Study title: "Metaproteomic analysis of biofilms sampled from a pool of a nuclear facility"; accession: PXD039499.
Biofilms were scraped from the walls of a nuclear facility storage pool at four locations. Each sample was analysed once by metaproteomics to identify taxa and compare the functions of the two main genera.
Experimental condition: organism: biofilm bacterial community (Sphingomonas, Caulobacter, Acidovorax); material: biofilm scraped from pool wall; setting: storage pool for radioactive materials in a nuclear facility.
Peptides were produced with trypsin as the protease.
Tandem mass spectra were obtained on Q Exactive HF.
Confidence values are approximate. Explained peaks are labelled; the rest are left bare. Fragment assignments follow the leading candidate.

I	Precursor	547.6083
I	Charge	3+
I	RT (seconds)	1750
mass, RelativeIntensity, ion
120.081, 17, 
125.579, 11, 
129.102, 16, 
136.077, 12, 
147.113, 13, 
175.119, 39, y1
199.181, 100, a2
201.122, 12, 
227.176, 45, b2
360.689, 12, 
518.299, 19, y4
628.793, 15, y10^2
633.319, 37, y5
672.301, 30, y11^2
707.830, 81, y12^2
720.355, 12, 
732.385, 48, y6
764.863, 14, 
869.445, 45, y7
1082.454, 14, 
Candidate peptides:
* ILASEEEHVDTLER, probability 0.99
Modified residues: none | Theoretical neutral mass: 1639.8053 Da | Error: -1.4 ppm | Explained intensity: 77% | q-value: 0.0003 | Neutral mass: 1639.803 Da | Residues whose order the peaks leave open: T11-E13